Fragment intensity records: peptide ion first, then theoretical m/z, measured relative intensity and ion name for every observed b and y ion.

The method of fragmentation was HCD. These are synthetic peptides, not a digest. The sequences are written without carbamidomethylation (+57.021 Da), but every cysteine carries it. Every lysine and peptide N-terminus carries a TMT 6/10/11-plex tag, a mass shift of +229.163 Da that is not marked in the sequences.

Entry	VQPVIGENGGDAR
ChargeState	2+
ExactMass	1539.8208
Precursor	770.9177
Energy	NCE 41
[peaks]
175.119   39 "y1"
246.156   100 "y2"
329.239   54 "b1"
361.183   2 "y3"
457.297   49 "b2"
475.226   4 "y5"
554.350   5 "b3"
589.269   13 "y6"
653.418   19 "b4"
766.502   6 "b5"
775.333   10 "y8"
823.524   3 "b6"
888.417   6 "y9"
987.485   4 "y10"
1084.538   23 "y11"
1212.597   6 "y12"
1295.679   2 "b11"

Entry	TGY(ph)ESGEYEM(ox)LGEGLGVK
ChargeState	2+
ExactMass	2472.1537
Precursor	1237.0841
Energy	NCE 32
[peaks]
331.218   25 "b1"
376.276   100 "y1"
388.239   9 "b2"
475.344   16 "y2"
532.366   56 "y3"
631.269   8 "b3"
645.450   8 "y4"
702.471   64 "y5"
760.312   23 "b4"
831.514   13 "y6"
847.344   5 "b5"
888.535   44 "y7"
904.365   7 "b6"
1001.619   16 "y8"
1033.408   28 "b7"
1148.655   8 "y9"
1325.514   16 "b9"
1440.761   6 "y11"
1771.697   5 "b13"

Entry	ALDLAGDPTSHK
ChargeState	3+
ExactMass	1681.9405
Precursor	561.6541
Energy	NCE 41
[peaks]
257.171   56 "y2++"
300.687   32 "y3++"
301.207   22 "b1"
351.211   15 "y4++"
376.276   82 "y1"
399.737   21 "y5++"
414.291   15 "b2"
513.335   38 "y2"
529.318   100 "b3"
600.367   35 "y3"
642.402   44 "b4"
701.414   14 "y4"
713.440   14 "b5"
770.461   10 "b6"
798.467   10 "y5"
885.488   41 "b7"
970.516   1 "y7"

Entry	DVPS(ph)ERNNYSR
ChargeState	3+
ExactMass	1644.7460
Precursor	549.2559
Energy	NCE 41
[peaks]
175.119   100 "y1"
262.151   13 "y2"
345.197   98 "b1"
405.204   38 "y6++"
425.214   21 "y3"
444.266   85 "b2"
469.726   22 "y7++"
539.257   17 "y4"
653.300   45 "y5"

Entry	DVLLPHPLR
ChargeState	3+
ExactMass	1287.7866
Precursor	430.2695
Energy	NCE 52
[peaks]
175.119   31 "y1"
193.132   1 "y3++"
288.203   4 "y2"
345.197   100 "b1"
385.256   18 "y3"
444.266   46 "b2"
522.315   2 "y4"
557.350   14 "b3"
619.367   1 "y5"

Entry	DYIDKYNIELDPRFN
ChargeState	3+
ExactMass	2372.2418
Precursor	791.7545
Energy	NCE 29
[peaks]
345.197   3 "b1"
533.283   71 "y4"
547.318   1 "b5++"
628.850   2 "b6++"
685.871   5 "b7++"
736.371   5 "b4"
742.414   4 "b8++"
806.935   7 "b9++"
819.446   2 "y11++"
863.477   2 "b10++"
920.990   100 "b11++"

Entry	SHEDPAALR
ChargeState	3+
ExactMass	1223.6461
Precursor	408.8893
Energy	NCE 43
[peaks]
175.119   78 "y1"
227.634   42 "b2++"
264.169   7 "y5++"
288.203   13 "y2"
292.156   15 "b3++"
317.202   100 "b1"
349.669   36 "b4++"
359.240   28 "y3"
398.195   2 "b5++"
430.277   57 "y4"
454.261   84 "b2"
527.330   83 "y5"
583.304   7 "b3"
642.357   1 "y6"
698.331   12 "b4"

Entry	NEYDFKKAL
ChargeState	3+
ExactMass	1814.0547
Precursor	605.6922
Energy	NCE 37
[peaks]
344.213   14 "b1"
459.331   4 "y4++"
473.256   20 "b2"
532.865   100 "y5++"
560.397   11 "y3"
590.379   7 "y6++"
628.340   8 "b6++"
636.319   7 "b3"
671.910   17 "y7++"
736.432   11 "y8++"
751.346   53 "b4"
806.969   1 "b7++"
898.414   2 "b5"
917.655   1 "y4"

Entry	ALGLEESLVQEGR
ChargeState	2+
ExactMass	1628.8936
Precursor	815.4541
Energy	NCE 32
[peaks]
175.119   26 "y1"
232.140   65 "y2"
301.207   100 "b1"
361.183   11 "y3"
414.291   61 "b2"
471.313   39 "b3"
489.242   16 "y4"
584.397   34 "b4"
588.310   10 "y5"
701.394   9 "y6"
713.440   41 "b5"
788.426   42 "y7"
842.482   33 "b6"
917.469   32 "y8"
929.514   37 "b7"
1042.598   35 "b8"
1046.511   28 "y9"
1141.667   32 "b9"
1159.595   15 "y10"
1216.617   64 "y11"
1269.725   12 "b10"
1329.701   51 "y12"
1398.768   13 "b11"
1455.789   12 "b12"

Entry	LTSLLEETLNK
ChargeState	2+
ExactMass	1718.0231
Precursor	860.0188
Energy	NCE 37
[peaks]
343.254   100 "b1"
376.276   68 "y1"
444.302   57 "b2"
490.319   76 "y2"
531.334   83 "b3"
603.403   42 "y3"
644.418   96 "b4"
704.450   62 "y4"
757.502   71 "b5"
833.493   52 "y5"
886.545   71 "b6"
962.536   62 "y6"
1015.587   57 "b7"
1075.620   56 "y7"
1116.635   39 "b8"
1188.704   20 "y8"
1229.719   14 "b9"
1275.736   33 "y9"
1343.762   15 "b10"
1376.783   48 "y10"

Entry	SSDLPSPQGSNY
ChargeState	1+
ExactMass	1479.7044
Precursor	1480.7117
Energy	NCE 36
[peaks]
317.202   6 "b1"
404.234   5 "b2"
519.261   100 "b3"
632.345   24 "b4"
665.289   11 "y6"
729.398   8 "b5"
752.321   1 "y7"
816.430   11 "b6"
849.374   1 "y8"
1041.541   3 "b8"

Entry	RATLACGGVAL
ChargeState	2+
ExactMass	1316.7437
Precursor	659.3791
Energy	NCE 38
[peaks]
132.102   12 "y1"
203.139   19 "y2"
371.742   3 "b5++"
386.271   2 "b1"
451.758   8 "b6++"
480.268   16 "b7++"
508.779   100 "b8++"
558.313   44 "b9++"
593.832   19 "b10++"
671.440   2 "b4"
742.477   4 "b5"
902.508   1 "b6"
959.529   2 "b7"
1016.551   23 "b8"
1115.619   5 "b9"
1186.656   1 "b10"

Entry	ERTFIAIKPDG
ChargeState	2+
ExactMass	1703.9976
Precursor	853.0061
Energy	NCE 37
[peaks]
288.119   5 "y3"
359.213   4 "b1"
474.279   2 "b6++"
515.314   10 "b2"
645.377   19 "y4"
673.903   12 "y10++"
709.450   66 "b8++"
757.977   2 "b9++"
758.461   6 "y5"
763.430   3 "b4"
815.490   100 "b10++"
829.498   7 "y6"
876.514   3 "b5"
942.582   3 "y7"
947.551   5 "b6"
1060.635   8 "b7"
1190.698   2 "y9"

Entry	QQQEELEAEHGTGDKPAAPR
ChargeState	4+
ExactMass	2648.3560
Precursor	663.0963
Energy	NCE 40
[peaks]
175.119   24 "y1"
256.153   3 "y5++"
272.172   21 "y2"
343.209   6 "y3"
358.229   41 "b1"
414.246   4 "y4"
434.782   77 "y6++"
445.916   15 "y11+++"
486.287   46 "b2"
492.295   3 "y7++"
511.299   28 "y5"
520.806   9 "y8++"
571.330   17 "y9++"
593.318   3 "y15+++"
599.841   75 "y10++"
614.346   47 "b3"
668.370   38 "y11++"
726.352   6 "b10++"
732.891   12 "y12++"
743.389   56 "b4"
754.863   3 "b11++"
768.410   20 "y13++"
832.931   12 "y14++"
868.557   26 "y6"
872.431   100 "b5"
889.473   6 "y15++"
953.995   3 "y16++"
985.515   28 "b6"
1040.605   5 "y8"
1114.558   23 "b7"
1141.653   5 "y9"
1185.595   16 "b8"
1198.674   15 "y10"
1314.637   14 "b9"
1335.733   3 "y11"
1508.718   2 "b11"